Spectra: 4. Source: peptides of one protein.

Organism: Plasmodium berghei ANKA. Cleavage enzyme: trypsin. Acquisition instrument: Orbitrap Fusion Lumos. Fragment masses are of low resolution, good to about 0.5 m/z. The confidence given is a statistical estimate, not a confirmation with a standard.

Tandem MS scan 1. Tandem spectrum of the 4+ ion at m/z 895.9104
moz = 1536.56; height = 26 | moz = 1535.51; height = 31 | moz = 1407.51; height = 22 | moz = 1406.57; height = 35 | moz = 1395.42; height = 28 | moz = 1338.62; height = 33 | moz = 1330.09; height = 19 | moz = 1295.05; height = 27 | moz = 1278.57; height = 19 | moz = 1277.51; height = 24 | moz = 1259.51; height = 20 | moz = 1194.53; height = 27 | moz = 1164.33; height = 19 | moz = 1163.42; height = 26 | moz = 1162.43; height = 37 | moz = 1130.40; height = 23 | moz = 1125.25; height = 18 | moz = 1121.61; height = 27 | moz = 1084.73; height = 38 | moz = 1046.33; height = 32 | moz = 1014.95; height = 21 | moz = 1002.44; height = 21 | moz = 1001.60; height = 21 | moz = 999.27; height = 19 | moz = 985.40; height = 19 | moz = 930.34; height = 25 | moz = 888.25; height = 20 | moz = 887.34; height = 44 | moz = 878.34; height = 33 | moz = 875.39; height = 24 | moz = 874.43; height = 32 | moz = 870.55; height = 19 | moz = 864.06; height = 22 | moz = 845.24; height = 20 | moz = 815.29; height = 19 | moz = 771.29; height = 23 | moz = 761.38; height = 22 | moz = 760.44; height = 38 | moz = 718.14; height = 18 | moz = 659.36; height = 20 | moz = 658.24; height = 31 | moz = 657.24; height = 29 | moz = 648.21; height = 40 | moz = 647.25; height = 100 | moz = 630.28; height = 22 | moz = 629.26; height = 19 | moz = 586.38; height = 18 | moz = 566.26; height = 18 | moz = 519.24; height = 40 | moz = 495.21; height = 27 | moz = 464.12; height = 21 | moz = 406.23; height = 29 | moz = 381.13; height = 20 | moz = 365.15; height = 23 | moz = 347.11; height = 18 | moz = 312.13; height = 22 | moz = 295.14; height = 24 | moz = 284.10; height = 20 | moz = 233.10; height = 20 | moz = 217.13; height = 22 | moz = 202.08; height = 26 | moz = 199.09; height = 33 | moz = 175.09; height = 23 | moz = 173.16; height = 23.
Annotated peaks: y1+ +R = 175.09, y3+ +C[Carbamidomethyl]A = 406.23, y4+ +L = 519.24, y5+ +Q = 647.25, y6+ +I = 760.44, y7+ +N = 874.43, y9+ +C[Carbamidomethyl]Q = 1162.43, y10+ +D = 1277.51, y11+ +E = 1406.57, y12+ +E = 1535.51, y14++ +TH = 887.34, y19++ = 1194.53, y21++ +AE = 1295.05, y23+++ +LS = 930.34, y27+++ = 1084.73, b2+ +ES = 217.13, y5-H2O+ = 629.26, y8-NH3+ = 985.40, y18-H2O++ = 1121.61, b2-H2O+ = 199.09, b3-H2O+ = 312.13, y5-NH3+ or y15+++ = 630.28, y10-H2O+ or y20++ = 1259.51, y5+ M+1 = 648.21, y6+ M+1 = 761.38, y9+ M+1 = 1163.42, y10+ M+1 = 1278.57, y11+ M+1 = 1407.51, y12+ M+1 = 1536.56
ID: ESINSYVLSAEKEIEDTHEEDC[Carbamidomethyl]QNIQLC[Carbamidomethyl]AR
Confidence in the match: firm

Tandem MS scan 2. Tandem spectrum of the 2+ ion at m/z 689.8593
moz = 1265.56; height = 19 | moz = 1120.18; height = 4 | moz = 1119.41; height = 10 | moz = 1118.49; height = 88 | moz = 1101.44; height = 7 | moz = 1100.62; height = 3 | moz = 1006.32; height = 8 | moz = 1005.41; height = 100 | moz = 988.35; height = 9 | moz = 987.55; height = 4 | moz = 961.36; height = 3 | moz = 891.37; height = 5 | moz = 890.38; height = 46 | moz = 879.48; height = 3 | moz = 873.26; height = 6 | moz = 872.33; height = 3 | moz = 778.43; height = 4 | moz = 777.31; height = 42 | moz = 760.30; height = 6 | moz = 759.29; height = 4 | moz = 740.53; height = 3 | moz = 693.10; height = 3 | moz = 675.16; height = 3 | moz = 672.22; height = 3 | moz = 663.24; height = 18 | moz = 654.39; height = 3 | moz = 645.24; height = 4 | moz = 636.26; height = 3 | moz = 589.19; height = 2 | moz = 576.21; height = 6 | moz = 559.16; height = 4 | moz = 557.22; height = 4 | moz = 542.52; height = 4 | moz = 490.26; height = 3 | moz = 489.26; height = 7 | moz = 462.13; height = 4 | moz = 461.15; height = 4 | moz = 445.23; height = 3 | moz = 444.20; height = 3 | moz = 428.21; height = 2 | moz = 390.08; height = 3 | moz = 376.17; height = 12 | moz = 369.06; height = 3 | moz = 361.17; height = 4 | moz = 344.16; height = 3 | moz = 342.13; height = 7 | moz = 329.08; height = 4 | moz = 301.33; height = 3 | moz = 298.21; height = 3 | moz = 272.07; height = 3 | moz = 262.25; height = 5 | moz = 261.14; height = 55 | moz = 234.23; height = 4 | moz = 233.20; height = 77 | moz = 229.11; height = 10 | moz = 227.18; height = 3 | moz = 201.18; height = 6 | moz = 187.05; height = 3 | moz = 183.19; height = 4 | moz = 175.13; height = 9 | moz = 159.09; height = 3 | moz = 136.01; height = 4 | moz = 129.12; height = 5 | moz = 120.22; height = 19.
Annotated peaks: y1+ +R = 175.13, y2+ +W = 361.17, y4+ +NT = 576.21, y5+ +S = 663.24, y6+ +N = 777.31, y7+ +L = 890.38, y8+ +D = 1005.41, y9+ +I = 1118.49, y10+ +F = 1265.56, b2+ +IF = 261.14, b4+ +ID = 489.26, y2-NH3+ = 344.16, y3-H2O+ = 444.20, y4-NH3+ = 559.16, y5-H2O+ = 645.24, y6-H2O+ = 759.29, y6-NH3+ = 760.30, y7-H2O+ = 872.33, y8-NH3+ = 988.35, y9-NH3+ = 1101.44, a2+ = 233.20, a4+ = 461.15, immonium W = 159.09, b4+ M+1 = 490.26, y6+ M+1 = 778.43, y7+ M+1 = 891.37, y8+ M+1 = 1006.32, y9+ M+1 = 1119.41
ID: IFIDLNSNTWR
Confidence in the match: firm

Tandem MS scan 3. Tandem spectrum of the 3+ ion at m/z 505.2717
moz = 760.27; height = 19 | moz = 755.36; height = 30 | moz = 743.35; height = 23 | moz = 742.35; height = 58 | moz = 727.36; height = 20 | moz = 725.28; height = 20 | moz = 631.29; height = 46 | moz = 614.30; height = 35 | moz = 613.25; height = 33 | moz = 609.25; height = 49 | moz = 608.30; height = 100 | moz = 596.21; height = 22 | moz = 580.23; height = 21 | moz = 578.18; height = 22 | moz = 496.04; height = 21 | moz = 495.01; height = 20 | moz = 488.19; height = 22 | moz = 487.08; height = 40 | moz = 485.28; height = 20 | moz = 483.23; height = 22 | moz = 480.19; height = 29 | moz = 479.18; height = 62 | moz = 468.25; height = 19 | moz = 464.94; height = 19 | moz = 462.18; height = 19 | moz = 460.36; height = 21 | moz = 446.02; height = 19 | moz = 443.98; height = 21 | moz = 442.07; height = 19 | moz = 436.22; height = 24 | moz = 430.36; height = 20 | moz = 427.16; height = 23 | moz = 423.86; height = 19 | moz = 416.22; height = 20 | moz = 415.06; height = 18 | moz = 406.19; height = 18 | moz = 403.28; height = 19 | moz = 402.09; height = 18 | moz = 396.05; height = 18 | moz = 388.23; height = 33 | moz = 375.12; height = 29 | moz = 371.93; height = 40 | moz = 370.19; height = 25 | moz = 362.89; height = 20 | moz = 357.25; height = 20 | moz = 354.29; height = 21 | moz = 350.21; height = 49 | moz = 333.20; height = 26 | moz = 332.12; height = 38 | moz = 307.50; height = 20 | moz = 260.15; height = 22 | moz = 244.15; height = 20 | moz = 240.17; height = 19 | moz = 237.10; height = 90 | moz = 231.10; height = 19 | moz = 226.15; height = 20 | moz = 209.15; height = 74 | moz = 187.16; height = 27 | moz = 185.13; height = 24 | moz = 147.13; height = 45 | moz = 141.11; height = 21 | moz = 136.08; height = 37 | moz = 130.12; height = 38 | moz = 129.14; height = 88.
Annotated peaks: y1+ +K = 147.13, y2+ +L = 260.15, y3+ +K = 388.23, y5+ +QD = 631.29, b2+ +HV = 237.10, b3+ +L = 350.21, b4+ +E = 479.18, b4++ = 240.17, b5+ +E = 608.30, b6+ +F = 755.36, y1-H2O+ = 129.14, y4-H2O+ = 485.28, a2+ = 209.15, b5+ M+1 = 609.25
ID: HVLEEFQQDKLK
Confidence in the match: firm

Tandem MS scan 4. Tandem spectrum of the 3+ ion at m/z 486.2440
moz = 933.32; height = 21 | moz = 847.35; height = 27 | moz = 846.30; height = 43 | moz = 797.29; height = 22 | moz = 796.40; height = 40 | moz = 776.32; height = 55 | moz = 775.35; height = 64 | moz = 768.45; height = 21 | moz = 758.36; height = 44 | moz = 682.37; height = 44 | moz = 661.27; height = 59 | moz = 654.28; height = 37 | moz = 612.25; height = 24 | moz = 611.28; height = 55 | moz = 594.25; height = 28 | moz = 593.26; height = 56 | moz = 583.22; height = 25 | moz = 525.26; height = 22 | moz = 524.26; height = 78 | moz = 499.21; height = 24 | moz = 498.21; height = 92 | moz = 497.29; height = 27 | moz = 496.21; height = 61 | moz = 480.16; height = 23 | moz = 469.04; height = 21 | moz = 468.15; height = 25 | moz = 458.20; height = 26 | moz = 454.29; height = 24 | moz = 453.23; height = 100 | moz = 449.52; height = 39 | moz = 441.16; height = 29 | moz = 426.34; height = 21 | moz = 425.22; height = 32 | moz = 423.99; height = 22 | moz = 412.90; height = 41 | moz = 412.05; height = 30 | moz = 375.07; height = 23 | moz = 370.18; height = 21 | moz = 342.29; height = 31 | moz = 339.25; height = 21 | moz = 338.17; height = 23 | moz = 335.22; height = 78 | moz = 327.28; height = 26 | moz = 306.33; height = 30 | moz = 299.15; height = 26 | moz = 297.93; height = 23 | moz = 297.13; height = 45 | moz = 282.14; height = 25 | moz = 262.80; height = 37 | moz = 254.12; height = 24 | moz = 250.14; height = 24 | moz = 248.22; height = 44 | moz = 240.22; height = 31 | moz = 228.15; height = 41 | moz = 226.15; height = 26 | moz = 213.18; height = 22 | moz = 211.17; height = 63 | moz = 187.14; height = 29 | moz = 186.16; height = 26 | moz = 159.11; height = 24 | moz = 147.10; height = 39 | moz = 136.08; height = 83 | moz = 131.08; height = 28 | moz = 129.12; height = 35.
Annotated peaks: y1+ +K = 147.10, y2+ +T = 248.22, y3+ +S = 335.22, y4+ +Y = 498.21, y5+ +Y = 661.27, y6+ +N = 775.35, y7+ +A = 846.30, y7++ = 423.99, y8+ +S = 933.32, b2+ +AR = 228.15, b4+ +PQ = 453.23, b5+ +A = 524.26, b5++ = 262.80, b6+ +S = 611.28, b6++ = 306.33, b7+ +A = 682.37, b8+ +N = 796.40, y1-H2O+ = 129.12, y8-H2O++ = 458.20, a3+ or b6-H2O++ = 297.13, immonium Y = 136.08, b4+ M+1 = 454.29, y4+ M+1 = 499.21, b5+ M+1 = 525.26, b6+ M+1 = 612.25, b8+ M+1 = 797.29, y7+ M+1 = 847.35
ID: ARPQASANYYSTK
Confidence in the match: firm

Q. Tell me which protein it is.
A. guanylate cyclase (PBANKA_0910300, A0A509ALT1).